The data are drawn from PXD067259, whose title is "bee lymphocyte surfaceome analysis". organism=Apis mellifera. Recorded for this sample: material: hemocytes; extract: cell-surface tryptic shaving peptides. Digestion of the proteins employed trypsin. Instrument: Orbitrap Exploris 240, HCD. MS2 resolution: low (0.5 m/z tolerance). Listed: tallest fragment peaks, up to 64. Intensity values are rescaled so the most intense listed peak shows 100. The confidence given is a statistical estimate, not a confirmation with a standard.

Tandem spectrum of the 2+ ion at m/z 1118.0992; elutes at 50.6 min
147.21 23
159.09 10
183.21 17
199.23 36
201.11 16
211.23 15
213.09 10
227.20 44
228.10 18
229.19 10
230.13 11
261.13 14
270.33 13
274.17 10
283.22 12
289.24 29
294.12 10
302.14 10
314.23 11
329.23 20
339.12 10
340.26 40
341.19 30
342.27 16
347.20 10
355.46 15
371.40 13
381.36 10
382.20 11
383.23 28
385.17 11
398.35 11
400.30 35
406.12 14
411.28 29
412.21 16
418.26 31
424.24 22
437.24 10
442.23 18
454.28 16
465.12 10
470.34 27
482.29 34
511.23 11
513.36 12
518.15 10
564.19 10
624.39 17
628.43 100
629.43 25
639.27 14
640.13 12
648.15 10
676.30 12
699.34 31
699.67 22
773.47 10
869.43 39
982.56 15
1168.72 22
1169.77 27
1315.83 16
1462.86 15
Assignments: 147.21 (y1), 289.24 (y3), 418.26 (y4), 628.43 (y6), 699.34 (y7), 869.43 (y9), 982.56 (y10), 1168.72 (y12), 1315.83 (y13), 1462.86 (y14), 227.20 (b2), 314.23 (b3), 773.47 (b8), 400.30 (y4-H2O), 513.36 (y5-H2O), 383.23 (b4-H2O), 454.28 (b5-H2O), 199.23 (a2), 629.43 (y6+i)
First choice: LISSATAEFFADIGLAPLEAAK
Confidence: 99%
Mods: none; Elemental formula: C103H163N23O32; Explained intensity: 44%; Bonds covered: 12 of 21; Species: Apis mellifera; Precursor neutral mass: 2234.184 Da